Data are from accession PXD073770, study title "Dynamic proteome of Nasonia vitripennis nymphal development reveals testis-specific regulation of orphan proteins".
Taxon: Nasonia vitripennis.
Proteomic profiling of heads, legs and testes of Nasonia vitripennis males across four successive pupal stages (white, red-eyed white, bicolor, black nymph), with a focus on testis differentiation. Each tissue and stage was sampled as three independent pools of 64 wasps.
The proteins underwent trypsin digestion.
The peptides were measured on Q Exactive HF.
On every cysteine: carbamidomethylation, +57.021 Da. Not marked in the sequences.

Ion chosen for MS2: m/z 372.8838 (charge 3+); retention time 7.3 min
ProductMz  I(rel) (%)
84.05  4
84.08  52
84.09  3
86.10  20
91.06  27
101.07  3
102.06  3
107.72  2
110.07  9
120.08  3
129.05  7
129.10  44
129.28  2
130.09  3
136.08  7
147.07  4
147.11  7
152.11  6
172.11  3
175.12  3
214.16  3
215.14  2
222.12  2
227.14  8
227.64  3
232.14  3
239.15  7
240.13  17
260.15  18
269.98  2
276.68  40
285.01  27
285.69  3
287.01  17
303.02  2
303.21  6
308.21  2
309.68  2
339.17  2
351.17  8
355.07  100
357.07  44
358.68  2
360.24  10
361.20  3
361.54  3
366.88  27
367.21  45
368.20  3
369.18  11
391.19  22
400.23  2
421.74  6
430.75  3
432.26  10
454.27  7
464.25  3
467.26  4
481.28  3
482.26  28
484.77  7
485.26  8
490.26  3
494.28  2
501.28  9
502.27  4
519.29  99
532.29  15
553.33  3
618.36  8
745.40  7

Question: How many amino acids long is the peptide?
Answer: 9 amino acid residues.

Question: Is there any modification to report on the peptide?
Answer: None.

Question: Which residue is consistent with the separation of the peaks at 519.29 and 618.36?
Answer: The gap is 99.07, which matches valine (V), residue mass 99.07.

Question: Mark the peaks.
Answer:
147.11 y1
303.21 y2
152.11 y2++
432.26 y3
519.29 y4
260.15 y4++
618.36 y5
309.68 y5++
430.75 y7++
129.10 y1-H2O
130.09 y1-NH3
501.28 y4-H2O
421.74 y7-H2O++
239.15 b2-H2O
240.13 b2-NH3
369.18 b3-NH3
481.28 b4-H2O
482.26 b4-NH3
101.07 a1
366.88 p-H2O+++
367.21 p-NH3+++
84.05 imm E-H2O
84.08 imm K-NH3
86.10 imm L/I
102.06 imm E

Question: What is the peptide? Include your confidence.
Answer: QKELVSERK
ID confidence: 99%
Other candidates: none in contention

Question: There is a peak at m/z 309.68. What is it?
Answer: m/z 309.68 is due to y5++, that is, the last 5 residues (VSERK), charge 2+.